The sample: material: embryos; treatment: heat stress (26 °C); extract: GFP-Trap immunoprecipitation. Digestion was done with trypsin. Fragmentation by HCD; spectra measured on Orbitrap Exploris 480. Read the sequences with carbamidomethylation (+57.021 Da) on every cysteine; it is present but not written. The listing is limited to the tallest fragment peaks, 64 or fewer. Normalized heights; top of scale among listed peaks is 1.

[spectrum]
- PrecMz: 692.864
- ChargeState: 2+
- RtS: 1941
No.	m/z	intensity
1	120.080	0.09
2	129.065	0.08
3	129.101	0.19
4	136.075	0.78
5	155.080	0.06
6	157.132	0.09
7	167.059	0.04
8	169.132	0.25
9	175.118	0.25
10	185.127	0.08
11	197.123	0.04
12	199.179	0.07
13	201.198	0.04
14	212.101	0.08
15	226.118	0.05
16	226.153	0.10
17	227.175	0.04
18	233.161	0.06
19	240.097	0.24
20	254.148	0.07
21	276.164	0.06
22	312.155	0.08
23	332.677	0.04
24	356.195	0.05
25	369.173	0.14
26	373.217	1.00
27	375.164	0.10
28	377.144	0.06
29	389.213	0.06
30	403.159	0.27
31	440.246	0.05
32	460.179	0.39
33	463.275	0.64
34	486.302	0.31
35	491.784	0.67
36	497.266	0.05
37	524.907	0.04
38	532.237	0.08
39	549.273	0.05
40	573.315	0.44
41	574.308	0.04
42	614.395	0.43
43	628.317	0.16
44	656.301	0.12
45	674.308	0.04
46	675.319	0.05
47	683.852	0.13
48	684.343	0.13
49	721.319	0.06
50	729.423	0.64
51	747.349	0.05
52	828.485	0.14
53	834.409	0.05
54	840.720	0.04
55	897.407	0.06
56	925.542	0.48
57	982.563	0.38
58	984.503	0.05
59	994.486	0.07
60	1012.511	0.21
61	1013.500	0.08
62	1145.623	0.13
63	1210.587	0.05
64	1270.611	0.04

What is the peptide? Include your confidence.
[-17.0265]-QQYGPVDKLPTR [high, 99%]

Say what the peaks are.
136.075 [immonium Y], 155.080 [int. GP], 175.118 [y1], 212.101 [a2], 240.097 [b2], 254.148 [int. GPV], 276.164 [y2], 312.155 [int. PVD], 356.195 [y3-NH3], 369.173 [int. GPVD], 373.217 [y3], 375.164 [a3], 403.159 [b3], 440.246 [int. PVDK], 460.179 [b4], 463.275 [y8++], 486.302 [y4], 491.784 [y9++], 573.315 [y10++], 614.395 [y5], 656.301 [b6], 683.852 [parent-H2O++], 684.343 [parent-NH3++], 729.423 [y6], 828.485 [y7], 925.542 [y8], 982.563 [y9], 984.503 [a9], 994.486 [b9-H2O], 1012.511 [b9], 1145.623 [y10]

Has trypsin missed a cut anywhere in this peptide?
Yes, 1; the enzyme did not cut after K8.